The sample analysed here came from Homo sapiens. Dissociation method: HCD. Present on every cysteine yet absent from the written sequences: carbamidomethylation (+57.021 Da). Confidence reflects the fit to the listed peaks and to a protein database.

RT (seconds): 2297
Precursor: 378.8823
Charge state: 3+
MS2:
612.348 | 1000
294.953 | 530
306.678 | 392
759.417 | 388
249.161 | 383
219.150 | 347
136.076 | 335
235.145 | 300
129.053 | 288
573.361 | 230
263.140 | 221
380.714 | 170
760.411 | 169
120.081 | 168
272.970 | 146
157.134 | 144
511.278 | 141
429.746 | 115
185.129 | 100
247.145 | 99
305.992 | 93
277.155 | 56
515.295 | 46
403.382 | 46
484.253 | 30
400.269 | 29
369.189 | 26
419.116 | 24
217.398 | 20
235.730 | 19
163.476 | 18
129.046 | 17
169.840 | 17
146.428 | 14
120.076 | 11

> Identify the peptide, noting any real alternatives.
IYVFPDRPK
ID confidence: 99%

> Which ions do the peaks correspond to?
  400.27 y3
  515.30 y4
  612.35 y5
  306.68 y5++
  759.42 y6
  429.75 y7++
  511.28 y8++
  277.16 b2
  249.16 a2
  219.15 internal VF-CO
  235.15 internal YV-CO
  247.15 internal VF
  263.14 internal YV
  369.19 internal PDR
  120.08 imm(F)
  136.08 imm(Y)

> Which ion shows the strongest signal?
m/z 612.348 is y5: the last 5 residues (PDRPK), charge 1+.

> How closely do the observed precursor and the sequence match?
The calculated m/z equals 378.8817; accordingly, the error equals +1.5 ppm.